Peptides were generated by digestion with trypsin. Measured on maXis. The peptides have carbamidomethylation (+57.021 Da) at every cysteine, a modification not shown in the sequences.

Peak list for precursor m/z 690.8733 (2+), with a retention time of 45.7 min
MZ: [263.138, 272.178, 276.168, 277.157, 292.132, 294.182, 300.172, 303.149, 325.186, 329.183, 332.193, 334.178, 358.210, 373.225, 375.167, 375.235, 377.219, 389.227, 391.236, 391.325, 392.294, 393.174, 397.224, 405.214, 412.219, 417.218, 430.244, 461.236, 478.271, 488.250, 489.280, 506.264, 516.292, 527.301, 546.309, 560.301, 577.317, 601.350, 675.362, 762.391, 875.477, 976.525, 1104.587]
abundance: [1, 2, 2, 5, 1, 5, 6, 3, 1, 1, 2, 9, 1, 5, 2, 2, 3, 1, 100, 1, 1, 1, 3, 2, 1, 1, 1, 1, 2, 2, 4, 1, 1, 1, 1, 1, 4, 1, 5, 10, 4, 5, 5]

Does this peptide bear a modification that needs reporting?
The answer is no.

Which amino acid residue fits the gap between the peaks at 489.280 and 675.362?
That is a gap of 186.082, so it matches tryptophan (W) (residue mass 186.079).

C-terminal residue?
That is arginine (R).

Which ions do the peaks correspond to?
276.168 y2 +TR, 375.235 y3 +V, 489.280 y4 +N, 675.362 y5 +W, 762.391 y6 +S, 875.477 y7 +L, 976.525 y8 +T, 1104.587 y10 +GA, 277.157 b2 +LY, 334.178 b3 +G, 405.214 b4 +A, 506.264 b5 +T, 358.210 y3-NH3, 488.250 b5-H2O, 377.219 a4, 478.271 a5, 292.132 internal YGA

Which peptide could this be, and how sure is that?
LYGATLSWNVTR
Conf.: confident, 99%
Next best: none found

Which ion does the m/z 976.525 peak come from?
Assignment for m/z 976.525: y8, i.e. the last 8 residues (TLSWNVTR), charge 1+.

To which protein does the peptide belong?
glutathione transferase (LOC123444485, A0A8I6XQZ6), residues 92 to 103.

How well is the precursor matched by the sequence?
Theory gives m/z 690.8672; the error is then +8.9 ppm.